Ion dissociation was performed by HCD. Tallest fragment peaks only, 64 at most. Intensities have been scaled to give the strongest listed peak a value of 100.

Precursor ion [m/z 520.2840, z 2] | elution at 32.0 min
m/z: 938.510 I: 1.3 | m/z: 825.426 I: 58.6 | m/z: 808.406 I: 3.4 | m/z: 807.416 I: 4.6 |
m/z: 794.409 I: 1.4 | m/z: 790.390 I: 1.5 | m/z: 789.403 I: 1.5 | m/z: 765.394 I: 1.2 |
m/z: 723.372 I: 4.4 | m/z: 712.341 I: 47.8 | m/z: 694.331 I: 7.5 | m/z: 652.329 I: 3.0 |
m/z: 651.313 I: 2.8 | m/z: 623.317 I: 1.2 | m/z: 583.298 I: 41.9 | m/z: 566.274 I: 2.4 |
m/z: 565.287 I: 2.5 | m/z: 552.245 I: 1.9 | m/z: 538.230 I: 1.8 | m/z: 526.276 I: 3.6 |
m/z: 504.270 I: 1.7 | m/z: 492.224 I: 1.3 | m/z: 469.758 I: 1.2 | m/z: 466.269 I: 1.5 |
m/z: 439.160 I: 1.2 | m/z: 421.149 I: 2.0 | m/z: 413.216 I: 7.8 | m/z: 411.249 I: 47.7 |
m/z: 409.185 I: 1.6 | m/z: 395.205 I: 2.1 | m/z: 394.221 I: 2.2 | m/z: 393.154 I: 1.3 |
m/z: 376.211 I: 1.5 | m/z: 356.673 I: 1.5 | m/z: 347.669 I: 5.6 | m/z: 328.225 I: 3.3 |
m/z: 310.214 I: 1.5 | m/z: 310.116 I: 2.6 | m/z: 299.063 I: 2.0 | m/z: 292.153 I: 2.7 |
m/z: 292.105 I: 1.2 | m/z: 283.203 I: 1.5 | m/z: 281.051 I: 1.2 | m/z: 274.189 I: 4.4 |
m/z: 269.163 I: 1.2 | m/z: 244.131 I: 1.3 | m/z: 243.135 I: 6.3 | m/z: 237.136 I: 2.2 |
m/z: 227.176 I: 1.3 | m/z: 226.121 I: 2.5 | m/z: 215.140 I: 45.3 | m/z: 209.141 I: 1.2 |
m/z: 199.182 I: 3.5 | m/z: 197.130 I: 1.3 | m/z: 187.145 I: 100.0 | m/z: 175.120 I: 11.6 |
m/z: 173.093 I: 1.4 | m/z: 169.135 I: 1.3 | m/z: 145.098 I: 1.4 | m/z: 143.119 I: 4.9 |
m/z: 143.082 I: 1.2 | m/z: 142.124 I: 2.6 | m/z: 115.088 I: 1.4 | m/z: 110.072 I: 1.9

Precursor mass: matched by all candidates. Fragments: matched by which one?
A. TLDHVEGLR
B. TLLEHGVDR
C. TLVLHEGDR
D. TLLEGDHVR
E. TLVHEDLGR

D: TLLEGDHVR. How many b and y ions does each candidate match? 6 for A, 11 for B, 6 for C, 14 for D and 7 for E.

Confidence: almost certain, 99%
Fragment ions: 110.072 -> imm H, 175.120 -> y_1, 187.145 -> a_2, 197.130 -> b_2-H2O, 199.182 -> int(LL-CO), 209.141 -> int(HV-CO), 215.140 -> b_2, 227.176 -> int(LL), 237.136 -> int(HV), 243.135 -> int(LE), 274.189 -> y_2, 292.153 -> y_5^2, 310.116 -> int(GDH), 310.214 -> b_3-H2O, 328.225 -> b_3, 347.669 -> y_6-H2O^2, 356.673 -> y_6^2, 394.221 -> y_3-NH3, 409.185 -> int(GDHV), 411.249 -> y_3, 413.216 -> y_7^2, 439.160 -> int(EGDH), 469.758 -> y_8^2, 526.276 -> y_4, 565.287 -> y_5-H2O, 566.274 -> y_5-NH3, 583.298 -> y_5, 694.331 -> y_6-H2O, 712.341 -> y_6, 807.416 -> y_7-H2O, 808.406 -> y_7-NH3, 825.426 -> y_7, 938.510 -> y_8